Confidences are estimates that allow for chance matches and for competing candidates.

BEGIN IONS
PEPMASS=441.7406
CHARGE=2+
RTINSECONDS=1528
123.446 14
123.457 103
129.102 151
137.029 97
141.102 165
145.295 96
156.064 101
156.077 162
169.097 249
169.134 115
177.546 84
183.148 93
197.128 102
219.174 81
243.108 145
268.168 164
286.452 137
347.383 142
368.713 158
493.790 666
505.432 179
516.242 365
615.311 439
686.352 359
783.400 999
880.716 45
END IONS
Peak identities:
| m/z | ion |
|---|---|
| 141.102 | internal PA-CO |
| 156.077 | y1 |
| 169.097 | internal PA |
| 169.134 | a2 |
| 197.128 | b2 |
| 243.108 | y2 |
| 268.168 | b3 |
| 516.242 | y5 |
| 615.311 | y6 |
| 686.352 | y7 |
| 783.400 | y8 |
First choice: VPAVSSVSH - secure
Chemical formula: C38H63N11O13
Monoisotopic mass: 881.4607 Da
Precursor mass error: +6.8 ppm
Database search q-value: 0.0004
Protein match: Bromodomain-containing protein 2 (BRD2, P25440)
Position in protein: 215-223
Precursor neutral mass: 881.467 Da

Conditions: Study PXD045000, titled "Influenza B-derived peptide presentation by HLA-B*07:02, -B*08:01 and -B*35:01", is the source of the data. The origin of the sample is Homo sapiens. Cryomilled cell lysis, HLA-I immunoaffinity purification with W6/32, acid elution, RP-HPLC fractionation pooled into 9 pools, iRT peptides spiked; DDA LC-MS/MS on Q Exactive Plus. Experimental condition: strain: C1R.B*35:01; material: B-lymphoblastoid cells; genotype: transfected with HLA-B*35:01; treatment: uninfected; extract: HLA class I peptides immunopurified with W6/32 antibody; fraction: pool 6. No enzymatic digestion preceded the measurement of these peptides.